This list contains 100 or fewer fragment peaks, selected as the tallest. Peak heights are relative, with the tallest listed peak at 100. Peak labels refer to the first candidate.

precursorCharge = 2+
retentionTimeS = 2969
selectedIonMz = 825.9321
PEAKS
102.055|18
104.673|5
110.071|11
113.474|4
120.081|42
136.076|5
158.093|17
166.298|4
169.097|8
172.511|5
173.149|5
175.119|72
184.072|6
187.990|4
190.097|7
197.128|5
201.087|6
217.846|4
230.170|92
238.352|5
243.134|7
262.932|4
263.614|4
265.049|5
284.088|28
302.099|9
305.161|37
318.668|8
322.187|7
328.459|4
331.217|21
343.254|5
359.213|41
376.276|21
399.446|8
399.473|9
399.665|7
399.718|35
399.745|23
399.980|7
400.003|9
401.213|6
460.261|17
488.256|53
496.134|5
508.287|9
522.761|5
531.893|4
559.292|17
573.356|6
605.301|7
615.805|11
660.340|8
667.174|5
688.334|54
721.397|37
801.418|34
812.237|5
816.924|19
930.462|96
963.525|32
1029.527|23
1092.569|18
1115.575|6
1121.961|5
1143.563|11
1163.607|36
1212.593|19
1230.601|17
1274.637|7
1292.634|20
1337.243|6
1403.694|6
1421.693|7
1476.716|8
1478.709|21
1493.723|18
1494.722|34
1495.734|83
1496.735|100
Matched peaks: 175.119 is y(1) +R; 322.187 is y(2) +F; 508.287 is y(4) +SV; 721.397 is y(6) +VN; 963.525 is y(8) +LE; 1092.569 is y(9) +E; 1163.607 is y(10) +A; 1292.634 is y(11) +E; 359.213 is b(1) +[TMT6plex]-E; 488.256 is b(2) +E; 559.292 is b(3) +A; 688.334 is b(4) +E; 801.418 is b(5) +L; 930.462 is b(6) +E; 1029.527 is b(7) +V; 1143.563 is b(8) +N; 1230.601 is b(9) +S; 158.093 is y(1)-NH3; 305.161 is y(2)-NH3; 605.301 is y(5)-NH3; 1274.637 is y(11)-H2O; 1212.593 is b(9)-H2O; 331.217 is a(1); 460.261 is a(2); 660.340 is a(4); 1115.575 is a(8); 816.924 is p-H2O++; 201.087 is int EA; 243.134 is int EL; 102.055 is imm E; 120.081 is imm F; 230.170 is cleaved tag
Best hit: [TMT6plex]-EEAELEVNSVFR (confidence 99%)
Mods: a TMT 6/10/11-plex tag on the N-terminus
Calculated mass: 1649.8464 Da
Error: +2.0 ppm
Intensity explained: 60%
Bond coverage: 11 of 11
Organism: Rattus norvegicus
Measured neutral mass: 1649.850 Da
Order taken from the database: none

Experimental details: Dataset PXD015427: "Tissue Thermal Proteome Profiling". The sample comes from Rattus norvegicus. The digesting enzyme was trypsin. Tandem mass spectra were obtained on Q Exactive by means of HCD fragmentation.